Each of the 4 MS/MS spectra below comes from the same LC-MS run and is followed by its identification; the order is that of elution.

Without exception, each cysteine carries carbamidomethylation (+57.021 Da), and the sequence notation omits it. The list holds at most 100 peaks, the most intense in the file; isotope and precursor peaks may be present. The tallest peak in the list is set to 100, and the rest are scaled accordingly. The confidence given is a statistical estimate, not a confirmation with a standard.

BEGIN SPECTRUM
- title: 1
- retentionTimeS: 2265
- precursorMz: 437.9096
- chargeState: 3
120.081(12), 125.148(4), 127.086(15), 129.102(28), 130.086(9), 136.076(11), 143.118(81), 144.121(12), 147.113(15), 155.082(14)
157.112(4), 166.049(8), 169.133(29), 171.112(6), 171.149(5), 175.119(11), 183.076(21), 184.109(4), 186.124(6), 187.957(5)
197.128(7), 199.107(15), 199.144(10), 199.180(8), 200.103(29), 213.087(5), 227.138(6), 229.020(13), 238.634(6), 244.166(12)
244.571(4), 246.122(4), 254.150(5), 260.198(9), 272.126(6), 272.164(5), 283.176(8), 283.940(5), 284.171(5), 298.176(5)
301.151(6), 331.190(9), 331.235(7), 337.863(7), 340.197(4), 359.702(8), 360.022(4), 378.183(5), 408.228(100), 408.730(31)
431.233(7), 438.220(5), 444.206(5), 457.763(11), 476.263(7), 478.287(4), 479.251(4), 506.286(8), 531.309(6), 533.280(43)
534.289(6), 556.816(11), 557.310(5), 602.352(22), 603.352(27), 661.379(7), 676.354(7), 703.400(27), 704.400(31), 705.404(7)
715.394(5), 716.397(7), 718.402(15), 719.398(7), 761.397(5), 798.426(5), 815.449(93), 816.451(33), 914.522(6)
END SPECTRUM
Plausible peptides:
* AQTPVPGKGPFGR | confident, 99%
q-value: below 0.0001
What each peak is: y8²⁺ at 408.23, y8 at 815.45, y5 at 533.28, y8 13C at 816.45, y8²⁺ 13C at 408.73, internal PV-CO at 169.13, b2 at 200.10, b2-NH3 at 183.08, y7 at 718.40, internal TP at 199.11, internal PG-CO at 127.09, internal PG at 155.08, imm. F at 120.08, y9²⁺ at 457.76, y11²⁺ at 556.82, y1 at 175.12, y6²⁺ at 331.19, y7²⁺ at 359.70, internal PGK at 283.18, y10²⁺ at 506.29, internal PV at 197.13, y4 at 476.26, y10³⁺ at 337.86, y6 at 661.38, y9 at 914.52, b3 at 301.15, y4²⁺ at 238.63, internal GK at 186.12, internal TP-CO at 171.11, internal VPG at 254.15, internal TPV at 298.18, y8-NH3 at 798.43, b5-H2O at 479.25, internal PGKG at 340.20

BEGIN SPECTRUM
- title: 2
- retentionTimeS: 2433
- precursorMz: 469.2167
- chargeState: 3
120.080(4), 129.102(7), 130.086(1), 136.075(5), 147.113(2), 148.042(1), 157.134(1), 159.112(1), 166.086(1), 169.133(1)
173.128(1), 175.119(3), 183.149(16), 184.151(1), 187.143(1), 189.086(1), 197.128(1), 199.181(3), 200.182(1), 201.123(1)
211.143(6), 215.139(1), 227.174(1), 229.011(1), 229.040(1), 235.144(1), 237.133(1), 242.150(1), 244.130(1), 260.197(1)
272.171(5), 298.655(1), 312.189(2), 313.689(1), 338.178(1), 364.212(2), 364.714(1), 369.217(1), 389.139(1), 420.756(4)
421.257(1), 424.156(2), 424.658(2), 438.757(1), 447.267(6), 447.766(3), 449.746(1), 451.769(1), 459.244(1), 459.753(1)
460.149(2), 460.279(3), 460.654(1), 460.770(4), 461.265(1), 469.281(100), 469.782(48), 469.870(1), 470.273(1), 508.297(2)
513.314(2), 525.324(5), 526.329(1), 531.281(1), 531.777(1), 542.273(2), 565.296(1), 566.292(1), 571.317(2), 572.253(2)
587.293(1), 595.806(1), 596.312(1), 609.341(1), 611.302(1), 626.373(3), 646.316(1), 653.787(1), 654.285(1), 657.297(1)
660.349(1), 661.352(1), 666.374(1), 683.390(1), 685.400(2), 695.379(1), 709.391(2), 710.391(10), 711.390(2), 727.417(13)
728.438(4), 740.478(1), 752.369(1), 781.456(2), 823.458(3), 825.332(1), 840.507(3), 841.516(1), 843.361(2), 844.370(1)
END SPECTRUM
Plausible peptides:
* VYGDKDADGFYR | fairly confident, 90%
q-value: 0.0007
What each peak is: imm. Y at 136.08, imm. F at 120.08, y1 at 175.12, y7 at 843.36, y4 at 542.27, y10²⁺ at 572.25, y11²⁺ at 653.79, a2 at 235.14, y11²⁺ 13C at 654.29, y5 at 657.30, y2 at 338.18, y7 13C at 844.37

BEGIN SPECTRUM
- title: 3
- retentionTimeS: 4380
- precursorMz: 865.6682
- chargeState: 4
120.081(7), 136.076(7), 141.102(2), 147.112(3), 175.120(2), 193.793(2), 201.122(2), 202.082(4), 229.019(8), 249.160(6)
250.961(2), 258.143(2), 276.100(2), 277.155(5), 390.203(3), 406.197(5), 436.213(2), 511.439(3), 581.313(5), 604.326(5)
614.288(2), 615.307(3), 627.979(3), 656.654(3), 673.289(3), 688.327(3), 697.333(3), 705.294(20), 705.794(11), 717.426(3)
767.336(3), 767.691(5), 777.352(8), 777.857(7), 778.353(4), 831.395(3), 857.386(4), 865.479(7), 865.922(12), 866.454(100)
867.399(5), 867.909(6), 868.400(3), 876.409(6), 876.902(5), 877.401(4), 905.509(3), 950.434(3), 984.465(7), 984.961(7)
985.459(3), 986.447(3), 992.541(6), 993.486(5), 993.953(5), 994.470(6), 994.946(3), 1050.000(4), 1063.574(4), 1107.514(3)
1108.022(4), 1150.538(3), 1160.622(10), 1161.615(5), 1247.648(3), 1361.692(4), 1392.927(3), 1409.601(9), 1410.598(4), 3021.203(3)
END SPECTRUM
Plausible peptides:
* SNPSHQRPFSPASCPTFSLNSPASSTLTLDQK | confident, 99%
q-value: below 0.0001
What each peak is: y11 at 1160.62, b14²⁺ at 777.35, imm. F at 120.08, b18-H2O²⁺ at 984.47, b14²⁺ 13C at 777.86, b18-H2O²⁺ 13C at 984.96, b16-H2O²⁺ 13C at 867.91, y9 at 992.54, b16²⁺ at 876.41, y11 13C at 1161.62, b16-H2O²⁺ at 867.40, y5 at 604.33, y10 at 1063.57, b19²⁺ at 1050.00, b14²⁺ 13C2 at 778.35, y13 at 1361.69, b2 at 202.08, y12 at 1247.65, b18-H2O²⁺ 13C2 at 985.46, b21²⁺ at 1150.54, b28³⁺ at 986.45, y8 at 905.51, b13²⁺ at 697.33, b13-H2O²⁺ at 688.33, y1 at 147.11, y6 at 717.43, y3 at 390.20, b12³⁺ at 436.21, y2-NH3 at 258.14

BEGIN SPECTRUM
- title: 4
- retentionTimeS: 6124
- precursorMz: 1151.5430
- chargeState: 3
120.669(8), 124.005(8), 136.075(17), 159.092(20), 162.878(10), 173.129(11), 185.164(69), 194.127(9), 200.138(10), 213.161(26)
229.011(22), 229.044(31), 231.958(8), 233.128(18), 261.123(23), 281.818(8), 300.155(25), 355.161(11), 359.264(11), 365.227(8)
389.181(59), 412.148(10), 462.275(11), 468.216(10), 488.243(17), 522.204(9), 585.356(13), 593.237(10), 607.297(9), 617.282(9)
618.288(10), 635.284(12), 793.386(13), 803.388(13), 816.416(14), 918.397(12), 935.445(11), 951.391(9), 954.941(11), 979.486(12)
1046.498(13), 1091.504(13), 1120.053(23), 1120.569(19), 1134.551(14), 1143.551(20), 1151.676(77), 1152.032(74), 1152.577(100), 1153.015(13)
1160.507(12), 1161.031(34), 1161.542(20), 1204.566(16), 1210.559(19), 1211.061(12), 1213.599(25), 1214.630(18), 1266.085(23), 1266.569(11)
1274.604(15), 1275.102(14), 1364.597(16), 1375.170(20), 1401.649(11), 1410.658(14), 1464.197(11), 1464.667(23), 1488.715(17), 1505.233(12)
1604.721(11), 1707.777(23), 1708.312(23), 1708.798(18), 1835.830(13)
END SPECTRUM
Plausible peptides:
* IADFGMASLQVGDSLLETSCGSPHYACPEVIK | fairly confident, 90%
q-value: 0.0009
What each peak is: b3 at 300.16, y10 at 1213.60, imm. Y at 136.08, b15-NH3 at 1488.72, y7 at 816.42, y5 at 585.36, y8 at 979.49, b6 at 635.28, y21²⁺ at 1160.51, y14 at 1604.72, y3 at 359.26, y10²⁺ at 607.30, b6-H2O at 617.28

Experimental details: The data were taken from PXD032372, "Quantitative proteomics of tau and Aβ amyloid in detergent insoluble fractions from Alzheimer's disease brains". The sample analysed here came from Homo sapiens. Sample details: material: frontal cortex; clinical group: Alzheimer's disease. For digestion, trypsin was used. The instrument was Orbitrap Eclipse, and the fragmentation method was HCD.